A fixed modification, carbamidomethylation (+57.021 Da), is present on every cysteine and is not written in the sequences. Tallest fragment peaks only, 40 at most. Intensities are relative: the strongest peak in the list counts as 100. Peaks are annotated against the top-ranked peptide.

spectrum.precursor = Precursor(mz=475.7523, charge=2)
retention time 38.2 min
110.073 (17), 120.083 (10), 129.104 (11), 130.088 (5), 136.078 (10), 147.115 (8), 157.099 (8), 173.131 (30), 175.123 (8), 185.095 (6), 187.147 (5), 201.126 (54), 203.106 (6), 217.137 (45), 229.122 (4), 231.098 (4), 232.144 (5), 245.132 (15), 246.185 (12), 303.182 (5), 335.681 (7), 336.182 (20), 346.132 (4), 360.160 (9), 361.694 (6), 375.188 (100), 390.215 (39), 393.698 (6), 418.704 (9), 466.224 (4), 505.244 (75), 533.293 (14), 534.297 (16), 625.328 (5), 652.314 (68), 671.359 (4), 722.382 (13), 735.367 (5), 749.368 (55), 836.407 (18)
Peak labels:
- 175.12: y1 +R
- 232.14: y2 +G
- 303.18: y3 +A
- 390.22: y4 +S
- 505.24: y5 +D
- 652.31: y6 +F
- 749.37: y7 +P
- 375.19: y7++
- 836.41: y8 +S
- 418.70: y8++
- 201.13: b2 +IS
- 173.13: a2
- 157.10: int SP-CO
- 185.10: int SP
- 217.14: int PF-CO
- 245.13: int PF
- 360.16: int PFD
- 120.08: imm. F
Match: ISPFDSAGR with an M+1 precursor 0.90; or DIPTYDVK 0.05
Different peptides fit this precursor.
Modifications: none; Formula: C41H64N12O14; Theoretical neutral mass: 948.4665 Da; Intensity explained: 75%; Bond coverage: 8 of 8; Precursor neutral mass: 949.490 Da (M+1 peak)

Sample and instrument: The protease here was trypsin. Tandem mass spectra were obtained on Q Exactive HF-X by means of HCD fragmentation.